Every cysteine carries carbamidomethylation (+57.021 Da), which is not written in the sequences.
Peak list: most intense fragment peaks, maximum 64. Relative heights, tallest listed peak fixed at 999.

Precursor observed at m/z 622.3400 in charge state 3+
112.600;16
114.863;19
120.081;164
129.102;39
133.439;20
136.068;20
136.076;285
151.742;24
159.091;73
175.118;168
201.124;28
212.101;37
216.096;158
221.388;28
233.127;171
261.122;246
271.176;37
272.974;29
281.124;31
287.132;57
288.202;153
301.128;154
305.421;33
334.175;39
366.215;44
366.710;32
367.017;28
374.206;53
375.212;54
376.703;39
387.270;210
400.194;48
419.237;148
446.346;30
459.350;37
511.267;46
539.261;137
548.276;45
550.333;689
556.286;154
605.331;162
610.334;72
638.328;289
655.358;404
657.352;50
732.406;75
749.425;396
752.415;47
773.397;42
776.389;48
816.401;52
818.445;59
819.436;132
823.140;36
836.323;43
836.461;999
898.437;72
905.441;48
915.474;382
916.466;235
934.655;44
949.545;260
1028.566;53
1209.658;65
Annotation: y(1) +R at 175.118, y(2) +I at 288.202, y(3) +V at 387.270, y(4) +Y at 550.333, y(6) +QA at 749.425, y(7) +S at 836.461, y(8) +I at 949.545, y(10) +PY at 1209.658, y(10)²⁺ at 605.331, b(5) at 556.286, b(6) +V at 655.358, b(8) +PY at 915.474, y(2)-NH3 at 271.176, y(6)-NH3 at 732.406, y(7)-H2O at 818.445, y(7)-NH3 at 819.436, b(5)-NH3 at 539.261, b(6)-NH3 at 638.328, b(8)-NH3 at 898.437, a(2) at 129.102, int. IS at 201.124, int. SQ at 216.096, int. PY-CO at 233.127, int. PY at 261.122, int. SQA at 287.132, int. WN at 301.128, int. AYV at 334.175, int. PYI at 374.206, int. VWN at 400.194, Y immonium at 136.076, W immonium at 159.091
Shortlist: {"VGVWNVPYISQAYVIR with an M+1 precursor": 0.90}
Chemical formula: C89H134N22O22; Monoisotopic mass: 1863.0043 Da; Share of listed intensity explained: 79%; Bonds covered: 9 of 15; Protein's organism: Homo sapiens; Observed mass: 1863.998 Da (M+1 peak)

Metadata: Taxon: Homo sapiens. The sample was digested using trypsin. Fragmentation was done with HCD.